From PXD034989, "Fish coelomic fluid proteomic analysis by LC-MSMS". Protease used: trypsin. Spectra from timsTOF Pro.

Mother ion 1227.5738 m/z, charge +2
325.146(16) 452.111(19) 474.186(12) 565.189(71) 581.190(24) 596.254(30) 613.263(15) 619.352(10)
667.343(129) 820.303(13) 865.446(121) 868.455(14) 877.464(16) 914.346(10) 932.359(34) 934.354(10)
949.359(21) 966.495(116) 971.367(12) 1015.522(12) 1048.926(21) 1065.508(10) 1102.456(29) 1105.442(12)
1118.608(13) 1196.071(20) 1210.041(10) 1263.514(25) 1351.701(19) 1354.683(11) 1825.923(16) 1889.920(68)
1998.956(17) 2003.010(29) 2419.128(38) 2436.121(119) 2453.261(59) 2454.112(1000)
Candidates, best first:
1. C(cam)MC(cam)LPGTEGVAC(cam)QIIEM(ox)ELVK, probability 0.90
Formula: C101H172N26O34S5
Error: +8.1 ppm
Share of listed intensity explained: 57%
Order not fixed by the main ion series: C1-C3, P5-T7, G9-V10, A11-C12, Q13-I14, I15-K21
Fragment matches: y7 (877.464), y9 (1118.608), y17 (1889.920), y18 (2003.010), b3 (452.111), b4 (565.189), b7 (820.303), b8 (949.359), b10 (1105.442), y17-CH4SO (1825.923), precursor (2454.112)